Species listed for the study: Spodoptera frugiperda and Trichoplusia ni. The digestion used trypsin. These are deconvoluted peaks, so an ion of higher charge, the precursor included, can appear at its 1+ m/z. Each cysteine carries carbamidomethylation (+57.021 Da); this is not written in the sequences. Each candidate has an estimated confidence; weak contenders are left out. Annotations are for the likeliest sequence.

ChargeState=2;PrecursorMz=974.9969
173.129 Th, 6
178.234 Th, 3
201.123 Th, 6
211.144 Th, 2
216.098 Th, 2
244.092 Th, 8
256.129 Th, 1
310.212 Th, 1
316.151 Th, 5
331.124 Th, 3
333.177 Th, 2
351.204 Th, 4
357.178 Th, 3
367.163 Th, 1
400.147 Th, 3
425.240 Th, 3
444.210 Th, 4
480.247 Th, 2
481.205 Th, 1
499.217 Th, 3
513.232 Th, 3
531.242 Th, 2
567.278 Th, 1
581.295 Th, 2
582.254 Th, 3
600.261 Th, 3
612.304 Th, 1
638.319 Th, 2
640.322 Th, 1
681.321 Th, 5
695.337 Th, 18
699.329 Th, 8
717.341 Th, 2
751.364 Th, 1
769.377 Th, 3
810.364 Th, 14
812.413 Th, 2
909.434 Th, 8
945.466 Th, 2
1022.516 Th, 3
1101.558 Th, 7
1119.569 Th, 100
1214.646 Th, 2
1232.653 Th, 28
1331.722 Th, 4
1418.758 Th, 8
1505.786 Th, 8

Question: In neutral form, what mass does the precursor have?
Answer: Take the m/z, subtract 1.00728, multiply what remains by 2, and you get 1947.979 Da.

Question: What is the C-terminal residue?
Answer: K = lysine.

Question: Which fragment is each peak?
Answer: 173.129 is a2, 201.123 is b2, 211.144 is int(IP), 216.098 is int(QS), 244.092 is int(DQ), 310.212 is int(VIP), 316.151 is b3, 331.124 is int(DQS), 351.204 is y3, 357.178 is int(LDQ), 425.240 is int(PLVD), 444.210 is b4, 480.247 is y4, 513.232 is b5-H2O, 531.242 is b5, 581.295 is y5, 600.261 is b6-H2O, 638.319 is y6, 695.337 is y7, 699.329 is b7-H2O, 717.341 is b7, 810.364 is y8, 812.413 is b8-H2O, 909.434 is y9, 1022.516 is y10, 1101.558 is y11-H2O, 1119.569 is y11, 1214.646 is y12-H2O, 1232.653 is y12, 1331.722 is y13, 1418.758 is y14, 1505.786 is y15

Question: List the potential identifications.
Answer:
#1 SLDQSSVIPLVDGGTEGFK, 99%